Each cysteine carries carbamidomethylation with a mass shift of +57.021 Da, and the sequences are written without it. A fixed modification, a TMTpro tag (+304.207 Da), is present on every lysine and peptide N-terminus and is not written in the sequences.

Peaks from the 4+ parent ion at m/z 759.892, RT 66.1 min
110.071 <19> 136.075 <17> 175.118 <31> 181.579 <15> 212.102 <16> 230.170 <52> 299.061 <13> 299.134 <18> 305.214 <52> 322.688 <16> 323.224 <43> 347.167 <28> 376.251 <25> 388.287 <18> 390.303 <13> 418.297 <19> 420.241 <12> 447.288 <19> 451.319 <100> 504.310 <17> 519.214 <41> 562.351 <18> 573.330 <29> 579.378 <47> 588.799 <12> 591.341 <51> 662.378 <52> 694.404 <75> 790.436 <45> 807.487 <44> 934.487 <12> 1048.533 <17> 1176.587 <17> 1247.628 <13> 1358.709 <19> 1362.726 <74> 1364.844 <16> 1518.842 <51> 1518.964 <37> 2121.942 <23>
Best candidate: AAGSAQGSNQAPNSPSEGNSLLDQK - near certain
Bond coverage: 14 of 24 | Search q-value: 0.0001 | Source protein: Cingulin-like protein 1 (Cgnl1, Q6AW69) | Species: Mus musculus | Neutral mass: 3035.539 Da | Order not fixed by the main ion series: G7-S8, P12-L21
Fragment assignments:
* 451.319 = y1
* 694.404 = y3
* 662.378 = b5
* 305.214 = cleaved tag
* 591.341 = b4
* 579.378 = y2
* 790.436 = b6
* 807.487 = y4
* 573.330 = b4-H2O
* 376.251 = b1
* 447.288 = b2
* 562.351 = y2-NH3
* 299.134 = internal-PNS
* 504.310 = b3
* 1048.533 = b9
* 1176.587 = b10
* 212.102 = internal-PN
* 1247.628 = b11
* 934.487 = b8

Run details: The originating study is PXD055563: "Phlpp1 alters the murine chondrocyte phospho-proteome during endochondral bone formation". The material is from Mus musculus. Sample conditions: material: chondrocytes; extract: total protein (unenriched); fraction: 10. The proteins had been digested by trypsin. MS used: Orbitrap Fusion Lumos.